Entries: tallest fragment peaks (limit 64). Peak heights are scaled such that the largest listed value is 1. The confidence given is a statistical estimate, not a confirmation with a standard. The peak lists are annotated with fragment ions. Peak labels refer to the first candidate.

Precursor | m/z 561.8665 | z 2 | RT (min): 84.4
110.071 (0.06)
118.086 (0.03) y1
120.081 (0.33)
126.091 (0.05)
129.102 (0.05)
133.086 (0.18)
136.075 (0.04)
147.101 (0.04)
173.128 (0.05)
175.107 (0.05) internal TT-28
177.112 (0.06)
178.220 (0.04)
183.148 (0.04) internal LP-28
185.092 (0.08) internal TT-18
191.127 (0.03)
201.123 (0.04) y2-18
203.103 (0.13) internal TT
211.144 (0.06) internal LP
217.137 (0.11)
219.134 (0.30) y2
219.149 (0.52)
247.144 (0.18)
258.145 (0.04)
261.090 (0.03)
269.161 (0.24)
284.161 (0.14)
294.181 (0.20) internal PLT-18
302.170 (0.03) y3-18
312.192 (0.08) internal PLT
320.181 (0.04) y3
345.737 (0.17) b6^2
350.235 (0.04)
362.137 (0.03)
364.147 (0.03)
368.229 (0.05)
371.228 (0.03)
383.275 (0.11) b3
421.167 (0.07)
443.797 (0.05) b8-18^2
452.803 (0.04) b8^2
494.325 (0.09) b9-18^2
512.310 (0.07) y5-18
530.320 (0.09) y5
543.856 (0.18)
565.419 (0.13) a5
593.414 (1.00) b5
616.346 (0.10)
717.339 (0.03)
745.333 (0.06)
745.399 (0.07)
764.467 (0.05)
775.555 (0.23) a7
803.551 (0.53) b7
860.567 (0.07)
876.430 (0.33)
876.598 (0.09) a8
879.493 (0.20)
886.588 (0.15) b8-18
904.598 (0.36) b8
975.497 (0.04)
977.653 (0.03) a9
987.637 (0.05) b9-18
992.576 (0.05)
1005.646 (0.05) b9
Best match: RLLPLPLTTV
Match confidence: confident
Modified residues: none; Molecular formula: C53H95N13O13; Precursor error: +1.1 ppm; Share of listed intensity explained: 54%; Bond coverage: 6 of 9
Probably mixed in: FVMETFVHL/2 at m/z 561.79, with b2 247.144, y2 269.161, y3 368.229, y5 616.346, y7 876.430, y8 975.497

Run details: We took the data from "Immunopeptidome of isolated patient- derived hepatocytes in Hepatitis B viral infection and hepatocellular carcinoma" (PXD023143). Biological source: Homo sapiens. Sample conditions: extract: HLA-I bound peptides (immunoprecipitation). Keep in mind that nobody digested this sample with a protease before measuring it. Precursors were fragmented using HCD; instrument: Orbitrap Fusion Lumos.